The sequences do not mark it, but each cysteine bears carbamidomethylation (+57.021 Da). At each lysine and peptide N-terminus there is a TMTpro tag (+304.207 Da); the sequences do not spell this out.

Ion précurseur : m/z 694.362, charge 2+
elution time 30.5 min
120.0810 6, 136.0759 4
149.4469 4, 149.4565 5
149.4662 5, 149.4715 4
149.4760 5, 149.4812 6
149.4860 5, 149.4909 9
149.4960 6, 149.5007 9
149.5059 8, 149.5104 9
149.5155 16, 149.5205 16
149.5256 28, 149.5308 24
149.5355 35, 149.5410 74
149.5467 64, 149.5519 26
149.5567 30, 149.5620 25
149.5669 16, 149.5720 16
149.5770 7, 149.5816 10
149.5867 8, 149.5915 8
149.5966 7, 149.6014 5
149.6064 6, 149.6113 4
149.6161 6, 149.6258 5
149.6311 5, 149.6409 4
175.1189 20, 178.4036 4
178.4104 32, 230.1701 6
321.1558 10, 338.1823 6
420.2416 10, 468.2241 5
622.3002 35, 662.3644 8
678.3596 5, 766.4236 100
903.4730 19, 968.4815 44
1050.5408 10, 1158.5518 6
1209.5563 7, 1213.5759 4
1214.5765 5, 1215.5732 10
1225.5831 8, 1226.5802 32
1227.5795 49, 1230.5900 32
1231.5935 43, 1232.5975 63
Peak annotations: 175.1189 y1 +R; 338.1823 y2 +Y; 766.4236 y6; 968.4815 y8 +SD; 420.2416 b1 +D; 622.3002 b3 +SD; 903.4730 b6 +APL; 1050.5408 b7 +F; 321.1558 y2-NH3; 468.2241 y3-NH3; 678.3596 y5-NH3; 120.0810 immonium F; 136.0759 immonium Y
Suggested sequence: DSDAPLFYR
Posterior probability: 0.98
Mods: only the fixed ones
Chemical formula: C57[13C]7H95N13[15N]2O19
Theoretical neutral mass: 1386.7104 Da
Backbone bonds with an ion: 5 of 8
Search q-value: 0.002
Organism: Homo sapiens
Neutral mass: 1386.709 Da
Order not fixed by the main ion series: S2-D3, A4-L6

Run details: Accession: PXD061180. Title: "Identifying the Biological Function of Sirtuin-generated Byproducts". Derived from Homo sapiens. Experimental condition: strain: HCT116; material: cell lysate; extract: soluble fraction after 48-58 °C heat gradient; multiplexed treatments: water control, O-acetyl-ADP-ribose, ADP-ribose, nicotinamide, NAD, AMP (1 mM each). The peptides result from digestion with trypsin. MS/MS on Orbitrap Fusion Lumos, fragmentation by HCD.